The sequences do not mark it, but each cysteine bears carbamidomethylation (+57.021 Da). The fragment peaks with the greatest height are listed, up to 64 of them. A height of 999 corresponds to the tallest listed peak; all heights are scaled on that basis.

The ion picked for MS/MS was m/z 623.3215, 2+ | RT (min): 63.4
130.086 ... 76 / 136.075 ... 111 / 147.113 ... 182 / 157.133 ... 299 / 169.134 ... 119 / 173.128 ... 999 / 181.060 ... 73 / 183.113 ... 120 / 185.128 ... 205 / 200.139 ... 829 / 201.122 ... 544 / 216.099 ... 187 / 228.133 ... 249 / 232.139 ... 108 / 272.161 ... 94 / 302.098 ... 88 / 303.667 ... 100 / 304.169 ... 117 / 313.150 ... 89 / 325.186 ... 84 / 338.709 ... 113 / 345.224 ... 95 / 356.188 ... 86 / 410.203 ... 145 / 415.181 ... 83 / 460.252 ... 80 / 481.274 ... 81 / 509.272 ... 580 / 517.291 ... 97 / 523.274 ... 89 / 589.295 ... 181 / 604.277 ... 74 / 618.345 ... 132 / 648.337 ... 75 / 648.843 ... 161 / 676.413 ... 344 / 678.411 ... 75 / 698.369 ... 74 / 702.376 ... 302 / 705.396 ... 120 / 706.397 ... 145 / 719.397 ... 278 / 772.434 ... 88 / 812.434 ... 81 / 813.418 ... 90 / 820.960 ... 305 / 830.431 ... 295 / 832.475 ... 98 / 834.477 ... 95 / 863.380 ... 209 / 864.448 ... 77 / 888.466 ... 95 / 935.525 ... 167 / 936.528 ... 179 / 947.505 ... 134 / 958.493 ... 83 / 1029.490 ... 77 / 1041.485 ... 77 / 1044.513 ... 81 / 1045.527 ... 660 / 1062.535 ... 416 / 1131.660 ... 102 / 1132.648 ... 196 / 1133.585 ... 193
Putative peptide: TVSQQLEDLGR
P(correct): 99%
Modifications: none
Elemental formula: C51H88N16O20
Share of listed intensity explained: 31%
Bonds covered: 8 of 10
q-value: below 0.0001
Stretches of unproven order: T1-V2, G10-R11
Assigned peaks:
mz,ion
232.139,y2
345.224,y3
460.252,y4
589.295,y5
702.376,y6
830.431,y7
958.493,y8
1045.527,y9
523.274,y9^2+
201.122,b2
812.434,y7-H2O
813.418,y7-NH3
183.113,b2-H2O
173.128,a2
Probably mixed in: LADDLTTLQEK, 2+, precursor 623.83. Ions: y1 147.113, b2 185.128, b4 415.181, y5 618.345, y6 719.397, y7 832.475, y8 947.505, y9 1062.535

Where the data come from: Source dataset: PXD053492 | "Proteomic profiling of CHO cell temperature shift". organism=Cricetulus griseus. Enzyme: trypsin. For these measurements the instrument was Orbitrap Eclipse and fragmentation was done by HCD.